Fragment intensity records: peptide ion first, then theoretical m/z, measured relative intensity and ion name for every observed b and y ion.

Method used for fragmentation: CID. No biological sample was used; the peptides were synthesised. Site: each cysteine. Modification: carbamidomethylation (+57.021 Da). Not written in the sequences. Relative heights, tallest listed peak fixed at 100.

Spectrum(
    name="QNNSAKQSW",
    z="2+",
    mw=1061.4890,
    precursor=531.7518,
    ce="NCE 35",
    productMz=np.array([205.097, 243.109, 274.645, 292.129, 357.152, 410.701, 420.188, 429.707, 444.184, 467.723, 515.221, 548.283, 619.320, 643.316, 706.352, 771.374, 820.395, 858.406, 934.438]),
    abundance=np.array([83, 13, 10, 97, 10, 10, 33, 43, 17, 7, 33, 100, 60, 17, 37, 17, 40, 57, 7]),
    ion=["y1", "b2", "y4(2+)", "y2", "b3", "y7(2+)", "y3", "b8(2+)", "b4", "y8(2+)", "b5", "y4", "y5", "b6", "y6", "b7", "y7", "b8", "y8"]
)

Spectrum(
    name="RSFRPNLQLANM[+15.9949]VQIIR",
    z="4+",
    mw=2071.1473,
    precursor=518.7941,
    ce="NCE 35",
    productMz=np.array([175.119, 265.176, 288.203, 314.711, 388.228, 395.228, 401.287, 433.242, 445.250, 482.254, 500.278, 529.346, 556.820, 557.963, 592.338, 595.658, 601.340, 628.414, 649.360, 714.903, 722.878, 772.412, 775.449, 836.441, 889.492]),
    abundance=np.array([2, 2, 5, 2, 4, 4, 12, 4, 6, 100, 28, 41, 7, 8, 13, 6, 1, 15, 17, 1, 45, 7, 1, 3, 2]),
    ion=["y1", "y4(2+)", "y2", "y5(2+)", "y6(2+)", "b10(3+)", "y3", "b11(3+)", "y7(2+)", "b12(3+)", "b8(2+)", "y4", "b9(2+)", "b14(3+)", "b10(2+)", "b15(3+)", "y10(2+)", "y5", "b11(2+)", "y12(2+)", "b12(2+)", "b13(2+)", "y6", "b14(2+)", "y7"]
)

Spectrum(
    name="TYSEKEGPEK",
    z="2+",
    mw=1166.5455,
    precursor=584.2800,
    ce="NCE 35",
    productMz=np.array([265.118, 276.155, 352.150, 369.669, 373.208, 398.180, 408.709, 430.230, 446.706, 452.225, 481.193, 533.756, 559.272, 609.288, 687.367, 738.330, 795.352, 816.410, 892.405, 903.442, 1021.447]),
    abundance=np.array([14, 3, 3, 5, 9, 2, 3, 37, 3, 52, 8, 49, 38, 5, 32, 23, 15, 17, 5, 100, 22]),
    ion=["b2", "y2", "b3", "b6(2+)", "y3", "b7(2+)", "y7(2+)", "y4", "b8(2+)", "y8(2+)", "b4", "y9(2+)", "y5", "b5", "y6", "b6", "b7", "y7", "b8", "y8", "b9"]
)

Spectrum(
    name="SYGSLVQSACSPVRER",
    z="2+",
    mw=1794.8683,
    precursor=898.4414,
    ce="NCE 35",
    productMz=np.array([304.162, 308.124, 395.156, 460.263, 487.745, 508.240, 531.261, 559.331, 595.291, 607.309, 644.825, 656.384, 701.367, 735.367, 743.416, 744.883, 746.864, 773.394, 811.386, 822.399, 854.925, 974.484, 1053.467, 1061.516, 1140.499, 1189.574, 1237.552, 1288.643, 1492.721, 1545.780, 1621.764]),
    abundance=np.array([14, 9, 12, 7, 9, 16, 19, 7, 21, 17, 24, 31, 41, 21, 36, 34, 5, 76, 7, 9, 33, 19, 5, 22, 7, 22, 3, 10, 24, 3, 100]),
    ion=["y2", "b3", "b4", "y3", "y8(2+)", "b5", "y9(2+)", "y4", "y10(2+)", "b6", "y11(2+)", "y5", "y12(2+)", "b7", "y6", "y13(2+)", "b14(2+)", "y14(2+)", "b15(2+)", "b8", "y15(2+)", "y8", "b10", "y9", "b11", "y10", "b12", "y11", "b14", "y14", "b15"]
)

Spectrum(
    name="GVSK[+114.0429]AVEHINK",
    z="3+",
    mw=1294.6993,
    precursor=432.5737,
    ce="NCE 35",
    productMz=np.array([157.097, 244.129, 256.153, 261.156, 320.674, 370.208, 405.727, 461.741, 486.267, 511.299, 518.283, 526.796, 557.304, 570.312, 575.304, 619.846, 640.341, 739.410, 810.447]),
    abundance=np.array([9, 2, 4, 3, 2, 5, 11, 1, 1, 5, 4, 23, 2, 100, 3, 2, 5, 2, 3]),
    ion=["b2", "b3", "y4(2+)", "y2", "y5(2+)", "y6(2+)", "y7(2+)", "b8(2+)", "b4", "y4", "b9(2+)", "y8(2+)", "b5", "y9(2+)", "b10(2+)", "y10(2+)", "y5", "y6", "y7"]
)

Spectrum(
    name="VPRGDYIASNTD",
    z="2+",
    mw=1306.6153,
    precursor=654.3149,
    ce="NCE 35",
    productMz=np.array([235.092, 349.135, 353.230, 401.216, 436.167, 436.735, 480.251, 507.205, 525.278, 537.272, 556.254, 587.796, 604.781, 620.289, 688.341, 783.352, 801.425, 872.462, 955.400, 959.495, 1073.537, 1111.501]),
    abundance=np.array([9, 4, 2, 5, 10, 3, 2, 17, 10, 17, 2, 100, 15, 8, 12, 5, 76, 75, 2, 33, 31, 1]),
    ion=["y2", "y3", "b3", "b7(2+)", "y4", "b8(2+)", "b9(2+)", "y5", "b5", "b10(2+)", "y10(2+)", "b11(2+)", "y11(2+)", "y6", "b6", "y7", "b7", "b8", "y9", "b9", "b10", "y10"]
)

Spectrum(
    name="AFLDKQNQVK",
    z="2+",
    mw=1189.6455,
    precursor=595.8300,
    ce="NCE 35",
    productMz=np.array([219.113, 246.181, 332.197, 372.722, 374.240, 409.214, 430.235, 447.224, 473.243, 486.777, 488.283, 522.777, 560.311, 575.319, 616.341, 703.377, 744.436, 817.420, 859.463, 945.479, 972.547, 1044.547]),
    abundance=np.array([26, 10, 6, 20, 6, 4, 19, 20, 14, 100, 20, 20, 23, 12, 28, 13, 43, 17, 55, 26, 32, 39]),
    ion=["b2", "y2", "b3", "y6(2+)", "y3", "b7(2+)", "y7(2+)", "b4", "b8(2+)", "y8(2+)", "y4", "b9(2+)", "y9(2+)", "b5", "y5", "b6", "y6", "b7", "y7", "b8", "y8", "b9"]
)

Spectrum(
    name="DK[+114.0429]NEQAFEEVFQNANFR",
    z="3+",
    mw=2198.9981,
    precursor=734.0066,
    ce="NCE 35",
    productMz=np.array([311.159, 322.187, 358.172, 375.188, 436.230, 448.722, 472.215, 474.215, 498.257, 507.267, 538.736, 562.778, 601.258, 603.257, 621.310, 627.299, 652.791, 700.833, 726.326, 749.369, 790.355, 800.353, 847.376, 864.902, 882.895, 896.437, 921.924, 939.916, 947.422, 995.506, 1013.451, 1076.464, 1124.548, 1205.507, 1253.591, 1304.575, 1451.644]),
    abundance=np.array([1, 27, 12, 7, 47, 30, 4, 3, 9, 43, 9, 7, 7, 48, 100, 6, 61, 8, 2, 65, 33, 24, 17, 2, 68, 92, 7, 46, 23, 11, 35, 11, 5, 18, 2, 22, 4]),
    ion=["y5(2+)", "y2", "b2", "y6(2+)", "y3", "y7(2+)", "b3", "b7(2+)", "y8(2+)", "y4", "b8(2+)", "y9(2+)", "b4", "b9(2+)", "y5", "y10(2+)", "b10(2+)", "y11(2+)", "b11(2+)", "y6", "b12(2+)", "b6", "b13(2+)", "y14(2+)", "b14(2+)", "y7", "y15(2+)", "b15(2+)", "b7", "y8", "b16(2+)", "b8", "y9", "b9", "y10", "b10", "b11"]
)

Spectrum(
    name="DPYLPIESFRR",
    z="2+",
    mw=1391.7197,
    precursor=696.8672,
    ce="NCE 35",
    productMz=np.array([452.754, 509.296, 565.320, 590.827, 639.354, 904.500]),
    abundance=np.array([1, 1, 1, 2, 100, 1]),
    ion=["y7(2+)", "y8(2+)", "y4", "y9(2+)", "y10(2+)", "y7"]
)

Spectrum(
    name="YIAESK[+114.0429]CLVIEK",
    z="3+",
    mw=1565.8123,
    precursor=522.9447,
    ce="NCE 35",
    productMz=np.array([277.155, 389.239, 477.234, 488.308, 545.800, 601.392, 610.321, 645.840, 702.382, 761.423]),
    abundance=np.array([7, 3, 1, 3, 7, 4, 1, 100, 3, 2]),
    ion=["b2", "y3", "b4", "y4", "y8(2+)", "y5", "y9(2+)", "y10(2+)", "y11(2+)", "y6"]
)

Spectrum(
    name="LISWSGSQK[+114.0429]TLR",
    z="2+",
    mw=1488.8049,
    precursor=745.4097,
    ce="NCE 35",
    productMz=np.array([227.175, 288.203, 314.207, 389.251, 452.254, 495.770, 500.287, 551.288, 587.319, 588.810, 631.389, 632.326, 644.340, 688.868, 731.372, 759.447, 846.479, 859.431, 903.501, 990.533, 1101.569, 1176.612, 1202.616, 1263.644, 1315.700]),
    abundance=np.array([2, 3, 4, 10, 2, 11, 2, 2, 4, 20, 16, 100, 2, 23, 1, 8, 11, 2, 44, 53, 6, 8, 2, 18, 6]),
    ion=["b2", "y2", "b3", "y3", "y7(2+)", "y8(2+)", "b4", "b9(2+)", "b5", "y9(2+)", "y4", "y10(2+)", "b6", "y11(2+)", "b7", "y5", "y6", "b8", "y7", "y8", "b9", "y9", "b10", "y10", "b11"]
)

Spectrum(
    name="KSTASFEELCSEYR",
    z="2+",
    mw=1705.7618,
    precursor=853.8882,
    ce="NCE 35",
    productMz=np.array([317.182, 338.182, 388.219, 440.706, 467.225, 475.251, 543.232, 554.257, 577.263, 616.766, 622.320, 660.282, 685.301, 695.801, 714.288, 746.325, 751.362, 766.832, 789.841, 827.372, 880.405, 956.414, 993.489, 1085.457, 1153.519, 1232.525, 1240.551, 1319.557, 1369.594, 1390.594, 1491.642, 1532.657, 1578.674]),
    abundance=np.array([2, 45, 6, 2, 8, 7, 2, 31, 1, 3, 11, 3, 2, 1, 77, 3, 21, 3, 13, 100, 18, 89, 26, 99, 12, 78, 4, 93, 35, 36, 37, 9, 59]),
    ion=["b3", "y2", "b4", "b8(2+)", "y3", "b5", "y8(2+)", "y4", "b10(2+)", "y9(2+)", "b6", "y10(2+)", "b12(2+)", "y11(2+)", "y5", "y12(2+)", "b7", "b13(2+)", "y13(2+)", "y6", "b8", "y7", "b9", "y8", "b10", "y9", "b11", "y10", "b12", "y11", "y12", "b13", "y13"]
)